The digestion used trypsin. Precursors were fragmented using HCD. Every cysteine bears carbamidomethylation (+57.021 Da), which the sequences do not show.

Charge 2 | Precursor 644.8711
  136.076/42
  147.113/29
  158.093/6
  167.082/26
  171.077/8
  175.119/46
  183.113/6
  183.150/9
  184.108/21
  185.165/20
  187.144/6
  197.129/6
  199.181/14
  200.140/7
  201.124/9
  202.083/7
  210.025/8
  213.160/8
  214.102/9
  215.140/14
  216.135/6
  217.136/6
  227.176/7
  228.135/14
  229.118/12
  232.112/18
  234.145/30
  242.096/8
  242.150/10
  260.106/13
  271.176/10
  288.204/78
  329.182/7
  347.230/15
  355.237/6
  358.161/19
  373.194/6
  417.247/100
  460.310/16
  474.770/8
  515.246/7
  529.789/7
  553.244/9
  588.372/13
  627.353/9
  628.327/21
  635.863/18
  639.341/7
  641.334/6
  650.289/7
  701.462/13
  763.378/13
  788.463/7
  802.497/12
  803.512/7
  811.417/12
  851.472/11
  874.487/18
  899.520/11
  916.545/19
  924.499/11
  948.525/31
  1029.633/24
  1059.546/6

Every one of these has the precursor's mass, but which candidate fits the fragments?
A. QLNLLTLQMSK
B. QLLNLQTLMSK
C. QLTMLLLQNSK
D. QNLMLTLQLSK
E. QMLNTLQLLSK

E fits best. How many b and y ions does each candidate match? 3 for A, 4 for B, 3 for C, 5 for D and 11 for E.

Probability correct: 0.99
Matched peaks: 147.113 [y1+], 234.145 [y2+], 347.230 [y3+], 460.310 [y4+], 588.372 [y5+], 701.462 [y6+], 802.497 [y7+], 916.545 [y8+], 1029.633 [y9+], 260.106 [b2+], 373.194 [b3+], 216.135 [y2-H2O+], 899.520 [y8-NH3+], 242.096 [b2-H2O+], 811.417 [b7-H2O+], 924.499 [b8-H2O+], 232.112 [a2+], 635.863 [p-H2O++], 329.182 [internal LNT], 355.237 [internal LQL]